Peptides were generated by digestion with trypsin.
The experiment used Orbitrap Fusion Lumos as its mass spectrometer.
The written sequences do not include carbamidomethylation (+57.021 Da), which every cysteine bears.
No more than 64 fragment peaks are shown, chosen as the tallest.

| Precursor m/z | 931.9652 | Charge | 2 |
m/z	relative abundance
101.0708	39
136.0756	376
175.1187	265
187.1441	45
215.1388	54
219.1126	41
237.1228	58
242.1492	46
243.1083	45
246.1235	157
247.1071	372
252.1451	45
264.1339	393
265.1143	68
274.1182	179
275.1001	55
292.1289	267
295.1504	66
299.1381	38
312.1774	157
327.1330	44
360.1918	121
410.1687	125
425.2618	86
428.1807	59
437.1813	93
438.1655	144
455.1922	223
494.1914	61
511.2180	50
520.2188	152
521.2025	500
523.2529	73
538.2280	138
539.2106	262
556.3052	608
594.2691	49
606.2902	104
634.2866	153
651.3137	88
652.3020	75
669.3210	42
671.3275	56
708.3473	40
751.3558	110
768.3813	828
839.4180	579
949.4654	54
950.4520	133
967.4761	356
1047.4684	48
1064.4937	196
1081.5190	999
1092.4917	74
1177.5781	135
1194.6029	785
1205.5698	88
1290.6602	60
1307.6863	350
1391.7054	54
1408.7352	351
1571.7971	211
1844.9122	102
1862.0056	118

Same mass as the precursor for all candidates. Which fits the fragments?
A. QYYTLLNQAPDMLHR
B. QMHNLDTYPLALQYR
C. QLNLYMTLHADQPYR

A, which is QYYTLLNQAPDMLHR.

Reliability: near certain, 99%
Fragment matches: 101.0708 -> a1, 136.0756 -> imm(Y), 175.1187 -> y1, 187.1441 -> TL-CO internal, 215.1388 -> TL internal, 243.1083 -> NQ internal, 264.1339 -> a2, 274.1182 -> b2-H2O, 275.1001 -> b2-NH3, 292.1289 -> b2, 295.1504 -> y2-NH3, 299.1381 -> YY-CO internal, 312.1774 -> y2, 327.1330 -> YY internal, 410.1687 -> YYT-H2O internal, 425.2618 -> y3, 428.1807 -> YYT internal, 437.1813 -> b3-H2O, 438.1655 -> b3-NH3, 455.1922 -> b3, 538.2280 -> b4-H2O, 539.2106 -> b4-NH3, 556.3052 -> y4, 594.2691 -> PDMLH internal, 651.3137 -> b5-H2O, 652.3020 -> b5-NH3, 669.3210 -> b5, 671.3275 -> y5, 751.3558 -> y6-NH3, 768.3813 -> y6, 839.4180 -> y7, 949.4654 -> y8-H2O, 950.4520 -> y8-NH3, 967.4761 -> y8, 1064.4937 -> y9-NH3, 1081.5190 -> y9, 1177.5781 -> y10-NH3, 1194.6029 -> y10, 1290.6602 -> y11-NH3, 1307.6863 -> y11, 1391.7054 -> y12-NH3, 1408.7352 -> y12, 1571.7971 -> y13